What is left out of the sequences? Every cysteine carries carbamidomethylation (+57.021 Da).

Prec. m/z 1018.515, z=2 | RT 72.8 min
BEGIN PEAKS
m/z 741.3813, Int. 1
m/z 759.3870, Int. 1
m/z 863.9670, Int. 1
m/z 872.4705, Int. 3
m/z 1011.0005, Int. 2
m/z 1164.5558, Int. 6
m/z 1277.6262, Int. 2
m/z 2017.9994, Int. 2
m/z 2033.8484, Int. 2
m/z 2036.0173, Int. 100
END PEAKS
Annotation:
mz,ion
1164.5558,y10
1277.6262,y11 +I
759.3870,b7
872.4705,b8 +I
741.3813,b7-18
2036.0173,precursor
Rank 1: LNSTETIIPDVSKDDFNK
Posterior probability: 0.60
Observed mass: 2035.015 Da

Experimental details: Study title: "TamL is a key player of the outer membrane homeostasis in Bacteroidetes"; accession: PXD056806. The sample was taken from Flavobacterium johnsoniae. Sample conditions: medium: CYE medium. The peptides come from proteins digested with trypsin. Tandem mass spectra were obtained on timsTOF Pro.